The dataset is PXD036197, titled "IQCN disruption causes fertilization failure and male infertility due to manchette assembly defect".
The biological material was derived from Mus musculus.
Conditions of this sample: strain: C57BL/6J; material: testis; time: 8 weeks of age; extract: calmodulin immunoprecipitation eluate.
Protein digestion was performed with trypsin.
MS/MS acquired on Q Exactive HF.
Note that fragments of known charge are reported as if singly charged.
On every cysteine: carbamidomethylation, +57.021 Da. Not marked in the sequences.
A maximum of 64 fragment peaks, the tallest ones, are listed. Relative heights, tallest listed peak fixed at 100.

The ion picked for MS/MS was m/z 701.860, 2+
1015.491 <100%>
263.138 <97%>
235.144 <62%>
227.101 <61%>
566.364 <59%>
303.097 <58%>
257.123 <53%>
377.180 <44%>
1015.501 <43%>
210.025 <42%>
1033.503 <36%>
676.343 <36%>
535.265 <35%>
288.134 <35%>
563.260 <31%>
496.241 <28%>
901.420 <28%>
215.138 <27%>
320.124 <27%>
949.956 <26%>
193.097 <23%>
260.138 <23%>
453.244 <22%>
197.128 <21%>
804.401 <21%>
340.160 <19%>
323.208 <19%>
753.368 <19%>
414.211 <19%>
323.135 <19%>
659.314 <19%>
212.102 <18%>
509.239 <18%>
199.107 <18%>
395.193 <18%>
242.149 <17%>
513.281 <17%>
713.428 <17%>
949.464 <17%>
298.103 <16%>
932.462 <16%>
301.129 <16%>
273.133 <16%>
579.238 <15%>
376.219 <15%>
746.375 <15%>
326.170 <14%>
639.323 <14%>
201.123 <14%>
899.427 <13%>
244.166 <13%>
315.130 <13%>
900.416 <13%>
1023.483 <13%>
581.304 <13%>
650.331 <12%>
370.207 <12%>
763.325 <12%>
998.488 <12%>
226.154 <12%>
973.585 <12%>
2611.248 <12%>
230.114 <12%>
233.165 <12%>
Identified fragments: none
Proposed sequence: no confident match
Observed mass: 1401.705 Da